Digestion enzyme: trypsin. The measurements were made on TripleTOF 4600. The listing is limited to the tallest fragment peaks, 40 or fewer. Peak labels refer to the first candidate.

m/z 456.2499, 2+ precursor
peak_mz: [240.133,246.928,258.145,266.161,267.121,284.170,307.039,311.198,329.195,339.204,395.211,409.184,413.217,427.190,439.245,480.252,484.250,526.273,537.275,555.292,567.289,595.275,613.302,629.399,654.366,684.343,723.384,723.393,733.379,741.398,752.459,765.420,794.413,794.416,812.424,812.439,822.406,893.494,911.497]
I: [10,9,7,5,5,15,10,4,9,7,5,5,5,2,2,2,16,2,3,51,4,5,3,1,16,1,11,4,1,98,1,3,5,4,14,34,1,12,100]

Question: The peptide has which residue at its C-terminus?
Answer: K, that is, lysine.

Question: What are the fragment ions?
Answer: y2 at 284.170, y3 at 413.217, y4 at 484.250, y5 at 555.292, y6 at 654.366, y7 at 741.398, y8 at 812.424, b3 at 258.145, y2-H2O at 266.161, y3-H2O at 395.211, y5-H2O at 537.275, y7-H2O at 723.384, y8-H2O at 794.416, b3-H2O at 240.133, b4-H2O at 339.204, precursor at 911.497, AAEH internal at 409.184

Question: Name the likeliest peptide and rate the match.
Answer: VASVAAEHK
Conf.: near certain, 99%

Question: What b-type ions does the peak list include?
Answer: b3.

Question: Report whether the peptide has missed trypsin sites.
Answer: Zero missed sites.

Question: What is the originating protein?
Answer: Cytochrome b-c1 complex subunit 1, mitochondrial (XELAEV_18024007mg, A0A974D564), residues 372 to 380; it is shared, with other genes numbering 1.